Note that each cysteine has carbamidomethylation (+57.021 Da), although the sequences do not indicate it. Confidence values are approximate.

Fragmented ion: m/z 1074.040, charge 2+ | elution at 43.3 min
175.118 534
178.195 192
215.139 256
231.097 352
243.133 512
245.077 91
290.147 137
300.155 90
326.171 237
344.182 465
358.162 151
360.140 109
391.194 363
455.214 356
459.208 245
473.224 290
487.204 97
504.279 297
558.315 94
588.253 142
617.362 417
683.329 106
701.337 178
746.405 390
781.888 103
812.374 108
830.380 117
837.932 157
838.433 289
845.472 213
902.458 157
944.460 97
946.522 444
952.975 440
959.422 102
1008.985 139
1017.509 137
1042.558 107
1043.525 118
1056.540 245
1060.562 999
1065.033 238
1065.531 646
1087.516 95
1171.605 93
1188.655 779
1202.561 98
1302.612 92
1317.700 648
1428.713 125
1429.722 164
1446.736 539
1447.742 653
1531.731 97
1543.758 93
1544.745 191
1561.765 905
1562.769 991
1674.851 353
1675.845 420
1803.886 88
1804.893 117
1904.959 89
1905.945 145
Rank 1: LETELDEEKNTVELLTDR - 99%
Formula: C90H151N23O37 | Share of listed intensity explained: 91% | Bond coverage: 17 of 17 | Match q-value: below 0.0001 | Residues the ladder does not order: none
Ion assignments: 175.118 -> y1 +R, 290.147 -> y2 +D, 391.194 -> y3 +T, 504.279 -> y4 +L, 617.362 -> y5 +L, 746.405 -> y6 +E, 845.472 -> y7 +V, 946.522 -> y8 +T, 1060.562 -> y9 +N, 1188.655 -> y10 +K, 1317.700 -> y11 +E, 1446.736 -> y12 +E, 1561.765 -> y13 +D, 1674.851 -> y14 +L, 837.932 -> y14++, 1803.886 -> y15 +E, 902.458 -> y15++, 1904.959 -> y16 +T, 952.975 -> y16++, 1017.509 -> y17++ +E, 243.133 -> b2 +LE, 344.182 -> b3 +T, 473.224 -> b4 +E, 701.337 -> b6 +LD, 830.380 -> b7 +E, 959.422 -> b8 +E, 1087.516 -> b9 +K, 1302.612 -> b11 +NT, 1042.558 -> y9-H2O, 1429.722 -> y12-NH3, 1543.758 -> y13-H2O, 1544.745 -> y13-NH3, 944.460 -> y16-NH3++, 1008.985 -> y17-NH3++, 326.171 -> b3-H2O, 455.214 -> b4-H2O, 683.329 -> b6-H2O, 812.374 -> b7-H2O, 215.139 -> a2, 1065.033 -> parent-H2O++, 1065.531 -> parent-NH3++, 231.097 -> internal-ET, 245.077 -> internal-DE, 358.162 -> internal-ELD, 360.140 -> internal-ETE, 459.208 -> internal-TELD, 487.204 -> internal-ELDE, 838.433 -> y14++ 13C, 1447.742 -> y12 13C, 1562.769 -> y13 13C, 1675.845 -> y14 13C, 1804.893 -> y15 13C

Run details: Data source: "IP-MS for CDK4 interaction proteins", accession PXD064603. The sample was taken from Homo sapiens. Sample conditions: strain: HEK-293T; material: cells; genotype: Flag empty vector; treatment: anti-Flag immunoprecipitation; time: 48 h after transfection; extract: Flag M2-agarose pull-down, SDS-PAGE. Digestion of the proteins employed trypsin. Recorded with HCD fragmentation (instrument: Orbitrap Fusion Lumos).